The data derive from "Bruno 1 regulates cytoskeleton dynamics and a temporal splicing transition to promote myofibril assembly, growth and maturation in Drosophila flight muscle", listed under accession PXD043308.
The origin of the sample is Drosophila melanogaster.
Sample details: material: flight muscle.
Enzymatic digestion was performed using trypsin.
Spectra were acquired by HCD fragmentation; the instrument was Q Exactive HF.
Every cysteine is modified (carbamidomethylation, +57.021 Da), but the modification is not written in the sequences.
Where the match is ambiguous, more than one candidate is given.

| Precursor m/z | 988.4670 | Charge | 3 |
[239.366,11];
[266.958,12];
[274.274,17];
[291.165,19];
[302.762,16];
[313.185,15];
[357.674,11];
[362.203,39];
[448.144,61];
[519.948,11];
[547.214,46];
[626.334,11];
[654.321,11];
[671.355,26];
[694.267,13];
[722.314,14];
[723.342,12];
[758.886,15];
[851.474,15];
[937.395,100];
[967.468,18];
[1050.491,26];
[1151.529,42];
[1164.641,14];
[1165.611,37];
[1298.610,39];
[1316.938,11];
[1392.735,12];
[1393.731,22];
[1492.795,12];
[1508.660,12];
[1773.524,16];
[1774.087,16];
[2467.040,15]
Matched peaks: y3+ 291.165, b3+ 313.185, y4+ 362.203, b6-NH3+ 654.321, b6+ 671.355, y7+ 722.314, y9+ 937.395, y10+ 1050.491, y11+ 1151.529, y12+ 1298.610
Suggested sequence: LAQMNILQYATESMAFTISQNMDAGSK (fairly high)
Mods: none
Molecular formula: C126H203N33O43S3
Calculated mass: 2962.3875 Da
Precursor mass error: -2.8 ppm
Intensity explained: 43%
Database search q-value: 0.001
Precursor neutral mass: 2962.379 Da